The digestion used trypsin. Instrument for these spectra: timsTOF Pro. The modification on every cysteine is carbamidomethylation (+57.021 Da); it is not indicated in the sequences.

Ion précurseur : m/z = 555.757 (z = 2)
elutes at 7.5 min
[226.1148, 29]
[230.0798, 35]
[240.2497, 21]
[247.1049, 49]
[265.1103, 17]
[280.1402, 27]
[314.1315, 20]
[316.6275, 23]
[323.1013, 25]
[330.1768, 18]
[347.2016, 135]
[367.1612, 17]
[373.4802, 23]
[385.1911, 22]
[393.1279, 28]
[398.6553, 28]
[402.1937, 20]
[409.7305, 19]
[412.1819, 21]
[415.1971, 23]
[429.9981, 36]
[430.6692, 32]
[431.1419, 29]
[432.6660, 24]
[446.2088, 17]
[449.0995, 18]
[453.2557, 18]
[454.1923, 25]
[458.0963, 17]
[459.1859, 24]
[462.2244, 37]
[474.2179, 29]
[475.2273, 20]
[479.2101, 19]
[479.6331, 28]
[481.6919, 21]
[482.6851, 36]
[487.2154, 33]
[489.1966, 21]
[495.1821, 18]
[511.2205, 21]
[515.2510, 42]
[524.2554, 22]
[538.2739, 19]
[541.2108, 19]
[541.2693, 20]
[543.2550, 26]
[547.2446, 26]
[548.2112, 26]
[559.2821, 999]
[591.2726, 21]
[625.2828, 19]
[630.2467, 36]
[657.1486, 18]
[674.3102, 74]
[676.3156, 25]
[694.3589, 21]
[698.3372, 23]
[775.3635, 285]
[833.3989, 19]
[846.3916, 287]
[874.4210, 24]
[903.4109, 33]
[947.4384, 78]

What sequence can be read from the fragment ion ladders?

A precursor at m/z 555.757 with charge 2+ means a neutral mass of 1109.499 Da.

The y series is read from the C-terminus and starts from water plus a proton (19.018):
y? 347.2016: +328.1838 = an unread stretch
y? 462.2244: +115.0228 = D
y? 559.2821: +97.0577 = P
y? 674.3102: +115.0281 = D
y? 775.3635: +101.0533 = T
y? 846.3916: +71.0281 = A
y? 947.4384: +101.0468 = T
From: last y ion; to: whole peptide (MH+); difference: 163.07 = Y

These singly charged ions give only part of the sequence: YTATDPD<gap 328.1838>.

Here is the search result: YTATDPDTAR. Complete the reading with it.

328.1838 = TAR (calculated 328.186)
Calculated mass 1109.499 Da; observed 1109.499 Da.

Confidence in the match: almost certain, 99%
Fragment matches: y5 at 559.2821; y8 at 846.3916; y7 at 775.3635; y3 at 347.2016; y9 at 947.4384; y6 at 674.3102; b2-18 at 247.1049; y4 at 462.2244; y9^2+ at 474.2179; y5^2+ at 280.1402; precursor-17^2+ at 547.2446; internal TDP at 314.1315; y5-18 at 541.2693; y3-17 at 330.1768